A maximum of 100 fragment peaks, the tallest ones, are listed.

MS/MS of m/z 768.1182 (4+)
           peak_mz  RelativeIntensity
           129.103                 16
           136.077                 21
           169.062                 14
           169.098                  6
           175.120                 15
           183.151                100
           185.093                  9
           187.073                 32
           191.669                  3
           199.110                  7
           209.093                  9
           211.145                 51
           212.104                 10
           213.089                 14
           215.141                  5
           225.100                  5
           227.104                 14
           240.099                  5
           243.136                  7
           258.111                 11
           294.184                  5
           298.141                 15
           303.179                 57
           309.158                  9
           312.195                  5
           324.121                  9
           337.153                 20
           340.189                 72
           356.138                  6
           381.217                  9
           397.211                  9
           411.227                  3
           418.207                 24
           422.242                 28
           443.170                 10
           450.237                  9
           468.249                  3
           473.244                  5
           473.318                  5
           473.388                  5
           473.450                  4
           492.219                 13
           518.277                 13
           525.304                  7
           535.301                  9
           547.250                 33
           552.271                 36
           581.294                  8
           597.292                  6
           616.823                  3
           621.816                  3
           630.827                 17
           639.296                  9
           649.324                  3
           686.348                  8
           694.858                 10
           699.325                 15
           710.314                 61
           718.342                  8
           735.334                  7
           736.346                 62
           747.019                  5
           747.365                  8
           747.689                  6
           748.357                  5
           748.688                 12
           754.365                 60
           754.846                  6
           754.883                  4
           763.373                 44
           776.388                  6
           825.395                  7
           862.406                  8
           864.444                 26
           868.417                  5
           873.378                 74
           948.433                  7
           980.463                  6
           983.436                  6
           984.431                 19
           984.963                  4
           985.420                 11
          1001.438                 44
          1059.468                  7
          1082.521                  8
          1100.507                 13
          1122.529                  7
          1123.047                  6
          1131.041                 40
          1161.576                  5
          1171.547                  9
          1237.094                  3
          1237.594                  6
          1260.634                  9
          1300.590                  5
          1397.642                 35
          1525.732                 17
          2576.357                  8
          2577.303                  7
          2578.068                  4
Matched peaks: y1 +R 175.120; y3 +GA 303.179; y4 +D 418.207; y5 +E 547.250; y6 +Y 710.314; y7 +Y 873.378; y8 +Q 1001.438; y9 +V 1100.507; y10 +A 1171.547; y11 +E 1300.590; y12 +P 1397.642; y12++ 699.325; y13 +K 1525.732; y13++ 763.373; y18++ 1082.521; y19++ +P 1131.041; y19+++ 754.365; b2 +EG 187.073; b3 +A 258.111; b5 +PI 468.249; b6 +E 597.292; y8-H2O 983.436; y8-H2O++ 492.219; y19-NH3++ 1122.529; b2-H2O 169.062; b3-H2O 240.099; b4-H2O 337.153; b5-H2O 450.237; AP internal 169.098; PI-CO internal 183.151; PD-CO internal 185.093; EP-CO internal 199.110; EP-H2O internal 209.093; PI internal 211.145; PD internal 213.089; IE-CO internal 215.141; SH internal 225.100; EP internal 227.104; IE internal 243.136; PPV internal 294.184; PEA internal 298.141; PIE internal 340.189; HW(diox) internal 356.138; PPVS internal 381.217; PEAV internal 397.211; APIE internal 411.227; SHW(diox) internal 443.170; PPVSH internal 518.277; PIEPD internal 552.271; PVSHW(diox) internal 639.296; PIEPDP internal 649.324; PPVSHW(diox) internal 736.346; imm Y 136.077
Peptide matches:
1) EGAPIEPDPPVSHW(diox)KPEAVQYYEDGAR [80%]

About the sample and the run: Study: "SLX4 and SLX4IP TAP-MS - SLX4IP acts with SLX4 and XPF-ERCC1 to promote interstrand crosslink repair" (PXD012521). Organism of origin: Homo sapiens. Recorded for this sample: strain: HEK293T; material: cells; treatment: untreated; extract: tandem affinity purification (streptavidin and S-protein beads). Enzyme used for proteolysis: trypsin. Fragment spectra were generated by HCD and measured on Q Exactive.